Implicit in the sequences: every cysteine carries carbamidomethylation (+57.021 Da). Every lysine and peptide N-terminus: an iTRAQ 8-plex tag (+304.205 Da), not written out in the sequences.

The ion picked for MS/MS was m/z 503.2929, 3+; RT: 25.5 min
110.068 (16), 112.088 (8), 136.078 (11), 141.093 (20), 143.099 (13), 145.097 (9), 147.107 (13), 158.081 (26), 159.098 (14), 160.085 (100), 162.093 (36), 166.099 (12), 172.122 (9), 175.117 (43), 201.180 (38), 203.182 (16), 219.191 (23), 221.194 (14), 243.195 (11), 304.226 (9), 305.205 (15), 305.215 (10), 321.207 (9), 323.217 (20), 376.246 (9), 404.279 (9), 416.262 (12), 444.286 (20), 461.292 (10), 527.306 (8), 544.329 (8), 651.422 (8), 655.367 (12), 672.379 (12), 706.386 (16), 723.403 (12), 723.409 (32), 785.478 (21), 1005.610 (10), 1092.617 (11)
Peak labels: y1 (175.117), b3 (723.409), y6 (785.478), b3-NH3 (706.386), y5 (672.379), y3 (416.262), b6 (1092.617), whole tag (305.215), Imm-R-NH3 (112.088), y4 (544.329)
Best hit: RFDLQQLQR 0.99
PTMs: only the fixed ones | Elemental formula: C59[13C]7H110N21[15N]O18 | Calculated mass: 1506.8574 Da | Mass error: -0.3 ppm | Backbone bonds with an ion: 5 of 8 | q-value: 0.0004 | Protein match: Protein CASP (Cux1, P70403) | Measured neutral mass: 1506.857 Da

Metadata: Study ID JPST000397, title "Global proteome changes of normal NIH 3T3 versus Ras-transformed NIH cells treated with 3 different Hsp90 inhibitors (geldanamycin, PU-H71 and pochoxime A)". Organism(s): Mus musculus. Digested with trypsin. What were the spectra measured on? TripleTOF 5600.